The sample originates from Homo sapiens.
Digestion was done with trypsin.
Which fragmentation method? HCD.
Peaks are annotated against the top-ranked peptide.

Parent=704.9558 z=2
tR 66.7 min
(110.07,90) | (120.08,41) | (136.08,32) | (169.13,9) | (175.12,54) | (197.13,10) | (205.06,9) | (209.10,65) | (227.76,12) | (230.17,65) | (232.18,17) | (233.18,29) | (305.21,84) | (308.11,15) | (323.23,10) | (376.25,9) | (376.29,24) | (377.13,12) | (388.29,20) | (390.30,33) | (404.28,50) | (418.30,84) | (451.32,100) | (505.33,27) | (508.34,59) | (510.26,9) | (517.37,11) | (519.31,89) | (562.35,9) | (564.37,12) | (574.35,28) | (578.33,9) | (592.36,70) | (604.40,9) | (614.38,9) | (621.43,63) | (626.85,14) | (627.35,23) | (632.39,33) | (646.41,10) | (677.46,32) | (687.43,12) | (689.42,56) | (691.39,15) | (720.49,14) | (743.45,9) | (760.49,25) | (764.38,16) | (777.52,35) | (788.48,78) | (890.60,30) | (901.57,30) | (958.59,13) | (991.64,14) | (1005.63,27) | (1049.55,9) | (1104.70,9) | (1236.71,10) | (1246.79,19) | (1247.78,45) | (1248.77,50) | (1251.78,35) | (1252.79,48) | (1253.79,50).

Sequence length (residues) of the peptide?
Number of residues: 8.

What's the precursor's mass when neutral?
The expression (m/z − 1.00728) × 2 evaluates to 1407.897 Da.

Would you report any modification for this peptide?
Yes. Present: a TMTpro tag on the N-terminus and a TMTpro tag on K8.

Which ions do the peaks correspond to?
305.21 [tag ion] | 376.29 [a1] | 404.28 [b1] | 451.32 [y1] | 508.34 [y2] | 519.31 [b2] | 604.40 [a3] | 614.38 [b3-18] | 621.43 [y3] | 632.39 [b3] | 689.42 [b4] | 720.49 [y4] | 760.49 [y5-17] | 777.52 [y5] | 788.48 [b5] | 890.60 [y6] | 901.57 [b6] | 958.59 [b7] | 1005.63 [y7]

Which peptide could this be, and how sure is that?
(tmtpro)-VDLGVLGK(tmtpro)
Assignment confidence: confident, 99%

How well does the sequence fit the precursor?
Theoretical m/z 704.9546; mass error +1.7 ppm.